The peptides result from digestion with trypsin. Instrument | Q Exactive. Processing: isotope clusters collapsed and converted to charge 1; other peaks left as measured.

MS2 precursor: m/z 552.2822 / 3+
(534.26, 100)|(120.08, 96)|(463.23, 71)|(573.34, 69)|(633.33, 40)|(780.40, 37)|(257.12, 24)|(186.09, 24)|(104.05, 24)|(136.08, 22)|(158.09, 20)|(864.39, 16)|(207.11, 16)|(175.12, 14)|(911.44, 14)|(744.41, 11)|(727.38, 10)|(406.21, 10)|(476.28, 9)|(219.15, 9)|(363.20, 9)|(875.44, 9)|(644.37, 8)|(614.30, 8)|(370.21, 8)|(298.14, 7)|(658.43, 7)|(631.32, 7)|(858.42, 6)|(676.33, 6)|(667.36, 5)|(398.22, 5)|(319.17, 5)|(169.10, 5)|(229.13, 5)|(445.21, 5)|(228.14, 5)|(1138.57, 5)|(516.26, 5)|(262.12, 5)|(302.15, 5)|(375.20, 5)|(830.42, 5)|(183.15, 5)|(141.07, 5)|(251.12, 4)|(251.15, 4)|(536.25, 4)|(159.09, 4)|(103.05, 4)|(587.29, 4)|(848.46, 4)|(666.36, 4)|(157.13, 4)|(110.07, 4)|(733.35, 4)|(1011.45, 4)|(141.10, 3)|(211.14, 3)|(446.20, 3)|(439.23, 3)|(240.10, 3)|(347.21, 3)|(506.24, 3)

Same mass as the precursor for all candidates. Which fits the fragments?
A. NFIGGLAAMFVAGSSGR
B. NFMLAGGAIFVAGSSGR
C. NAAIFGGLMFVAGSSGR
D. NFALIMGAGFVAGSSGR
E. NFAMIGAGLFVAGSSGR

Option C, NAAIFGGLMFVAGSSGR. How many b and y ions match? 12 for A, 10 for B, 15 for C, 9 for D and 9 for E.

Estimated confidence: confident
Fragment matches: {"imm M": 104.05, "imm F": 120.08, "a2": 158.09, "y1": 175.12, "b2": 186.09, "int. GGL": 228.14, "a3": 229.13, "b3-NH3": 240.10, "b3": 257.12, "int. FGG": 262.12, "y3-NH3": 302.15, "y3": 319.17, "b4": 370.21, "int. IFGG": 375.20, "y4": 406.21, "y5-H2O": 445.21, "y5-NH3": 446.20, "y5": 463.23, "y6-H2O": 516.26, "y6": 534.26, "b7": 631.32, "y7": 633.33, "b8-NH3": 727.38, "b8": 744.41, "y8": 780.40, "b9-NH3": 858.42, "b9": 875.44, "y9": 911.44, "y12": 1138.57}